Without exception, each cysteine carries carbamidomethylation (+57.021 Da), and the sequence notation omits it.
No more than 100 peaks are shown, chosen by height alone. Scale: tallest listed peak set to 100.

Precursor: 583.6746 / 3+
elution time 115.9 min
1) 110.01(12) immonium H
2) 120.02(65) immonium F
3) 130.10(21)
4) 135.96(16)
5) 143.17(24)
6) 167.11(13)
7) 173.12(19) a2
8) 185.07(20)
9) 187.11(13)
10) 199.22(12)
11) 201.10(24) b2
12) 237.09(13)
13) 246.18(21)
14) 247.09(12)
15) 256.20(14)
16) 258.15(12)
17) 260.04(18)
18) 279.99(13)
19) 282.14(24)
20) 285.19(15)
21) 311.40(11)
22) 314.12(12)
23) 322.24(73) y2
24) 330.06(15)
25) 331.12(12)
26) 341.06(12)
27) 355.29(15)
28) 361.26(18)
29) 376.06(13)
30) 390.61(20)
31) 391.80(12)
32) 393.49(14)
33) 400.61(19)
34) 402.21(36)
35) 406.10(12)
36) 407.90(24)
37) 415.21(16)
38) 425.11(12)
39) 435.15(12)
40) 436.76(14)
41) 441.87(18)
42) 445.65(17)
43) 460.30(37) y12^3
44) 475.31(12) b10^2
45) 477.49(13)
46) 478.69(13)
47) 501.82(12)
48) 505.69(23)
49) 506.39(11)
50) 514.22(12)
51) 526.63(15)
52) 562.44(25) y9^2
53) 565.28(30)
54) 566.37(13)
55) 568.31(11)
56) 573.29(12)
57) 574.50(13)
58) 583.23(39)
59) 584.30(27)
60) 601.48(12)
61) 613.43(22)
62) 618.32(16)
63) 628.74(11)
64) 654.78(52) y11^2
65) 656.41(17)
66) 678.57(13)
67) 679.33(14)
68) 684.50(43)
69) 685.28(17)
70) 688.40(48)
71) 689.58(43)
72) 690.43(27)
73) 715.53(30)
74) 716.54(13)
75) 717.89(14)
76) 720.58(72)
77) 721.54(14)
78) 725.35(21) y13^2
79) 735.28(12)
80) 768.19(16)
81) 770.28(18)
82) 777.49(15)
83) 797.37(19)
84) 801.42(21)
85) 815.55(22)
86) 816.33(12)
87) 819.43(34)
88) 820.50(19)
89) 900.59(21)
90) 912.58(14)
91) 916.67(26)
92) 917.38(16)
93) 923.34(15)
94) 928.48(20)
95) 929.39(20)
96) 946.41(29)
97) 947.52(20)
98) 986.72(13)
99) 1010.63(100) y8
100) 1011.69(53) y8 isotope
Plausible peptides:
- LSVAAPSIPLHILDFR (0.99)
Mods: none; Molecular formula: C82H133N21O21; Calculated mass: 1747.9985 Da; Precursor error: +2.0 ppm; Stretches of unproven order: L1-S2, P6-S7, P9-L10, H11-D14, F15-R16

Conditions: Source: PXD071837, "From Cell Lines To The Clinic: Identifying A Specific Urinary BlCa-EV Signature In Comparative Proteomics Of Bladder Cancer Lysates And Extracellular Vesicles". The sample was obtained from Homo sapiens. Digestion was done with trypsin. MS instrument: Orbitrap Eclipse | fragmentation: HCD. Fragment masses are of low resolution, good to about 0.5 m/z.